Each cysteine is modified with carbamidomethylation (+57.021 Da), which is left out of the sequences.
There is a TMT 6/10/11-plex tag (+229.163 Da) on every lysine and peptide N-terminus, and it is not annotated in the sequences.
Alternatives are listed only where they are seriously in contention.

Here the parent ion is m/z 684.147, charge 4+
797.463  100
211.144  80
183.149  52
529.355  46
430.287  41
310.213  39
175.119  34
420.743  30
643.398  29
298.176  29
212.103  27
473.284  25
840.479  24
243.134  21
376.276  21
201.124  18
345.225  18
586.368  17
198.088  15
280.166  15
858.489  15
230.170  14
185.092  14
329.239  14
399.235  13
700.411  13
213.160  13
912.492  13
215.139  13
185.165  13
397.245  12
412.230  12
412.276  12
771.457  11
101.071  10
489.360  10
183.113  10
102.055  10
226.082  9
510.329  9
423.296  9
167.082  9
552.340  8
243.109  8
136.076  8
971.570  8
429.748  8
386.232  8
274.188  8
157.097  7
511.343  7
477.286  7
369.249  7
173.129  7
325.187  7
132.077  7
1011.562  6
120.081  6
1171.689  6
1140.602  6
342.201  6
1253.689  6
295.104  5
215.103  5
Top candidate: VTVNQSLLSPLVLEVDPNIQAVR, 99%
PTMs: only the fixed ones | Molecular formula: C119[13C]4H210N31[15N]O37 | Calculated mass: 2732.5639 Da | Matched intensity: 85% | Source protein: Keratin, type II cytoskeletal 8 (KRT8, P05787) | Protein positions: 66-88 | Protein's organism: Homo sapiens | Residues the ladder does not order: L8-S9, P10-V12
Peak labels:
101.071  Q immonium
102.055  E immonium
157.097  int. SP-CO
167.082  int. SP-H2O
173.129  int. TV-CO
175.119  y1
183.113  int. TV-H2O
183.149  int. PL-CO
185.092  int. SP
185.165  int. LV-CO
201.124  int. TV
211.144  int. PL
212.103  int. PN
213.160  int. LV
215.103  int. VD
215.139  int. LE-CO
230.170  cleaved tag
243.109  int. NQ
243.134  int. LE
274.188  y2
280.166  int. LSP-H2O
298.176  int. LSP
310.213  int. PLV
325.187  int. PNI
329.239  b1
342.201  int. VLE
345.225  y3
397.245  int. SPLV
399.235  y7(2+)
412.276  b2-H2O
423.296  int. PLVL
430.287  b2
473.284  y4
511.343  b3-H2O
529.355  b3
552.340  int. PLVLE
586.368  y5
643.398  b4
700.411  y6
771.457  b5
797.463  y7
840.479  b6-H2O
858.489  b6
912.492  y8
971.570  b7
1011.562  y9
1140.602  y10
1171.689  b9
1253.689  y11

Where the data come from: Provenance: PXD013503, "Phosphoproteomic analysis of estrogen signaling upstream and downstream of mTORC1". The origin of the sample is Homo sapiens. Sample details: strain: MCF-7; material: cells; mixed conditions: estrogen; estrogen plus rapamycin. The measurements were made on Q Exactive.